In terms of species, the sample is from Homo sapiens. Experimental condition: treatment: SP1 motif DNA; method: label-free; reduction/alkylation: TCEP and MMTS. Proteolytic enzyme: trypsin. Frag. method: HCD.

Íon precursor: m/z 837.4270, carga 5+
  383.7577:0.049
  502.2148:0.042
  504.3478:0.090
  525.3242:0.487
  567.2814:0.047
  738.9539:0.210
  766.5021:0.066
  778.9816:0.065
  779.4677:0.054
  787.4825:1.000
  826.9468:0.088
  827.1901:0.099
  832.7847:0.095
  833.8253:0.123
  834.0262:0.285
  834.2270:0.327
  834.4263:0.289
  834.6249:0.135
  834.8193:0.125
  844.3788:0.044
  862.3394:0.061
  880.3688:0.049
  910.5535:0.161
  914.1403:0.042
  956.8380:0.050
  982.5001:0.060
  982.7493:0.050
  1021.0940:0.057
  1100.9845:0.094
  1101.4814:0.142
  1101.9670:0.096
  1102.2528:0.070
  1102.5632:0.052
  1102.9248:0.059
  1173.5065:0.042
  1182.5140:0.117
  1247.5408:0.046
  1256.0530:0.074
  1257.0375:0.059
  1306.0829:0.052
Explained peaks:
ion	m/z
y6	766.5021
y6^2	383.7577
y8^2 +IK	504.3478
y12^2	738.9539
y13^2 +P	787.4825
y13^3	525.3242
y15^2 +FV	910.5535
y21^3	832.7847
y23^3 +DE	914.1403
y24^3 +K	956.8380
b4	502.2148
b8	880.3688
b20^2	1100.9845
b21^2 +Y	1182.5140
b22^2 +F	1256.0530
b21-H2O^2	1173.5065
b22-NH3^2	1247.5408
precursor-H2O^5	833.8253
precursor-NH3^5	834.0262
int. PPKED	567.2814
precursor-NH3^5 iso1	834.2270
precursor-NH3^5 iso2	834.4263
precursor-NH3^5 iso3	834.6249
b20^2 iso1	1101.4814
Candidate: EKEN(deam)GFSSPPQIKDEPEDDGYFVPPKEDIKPLKRPR (confidence 90%)
Modified residues: deamidation on N4; Formula: C187H288N48O61; Monoisotopic mass: 4182.0910 Da; Backbone bonds with an ion: 12 of 35; Taxon: Homo sapiens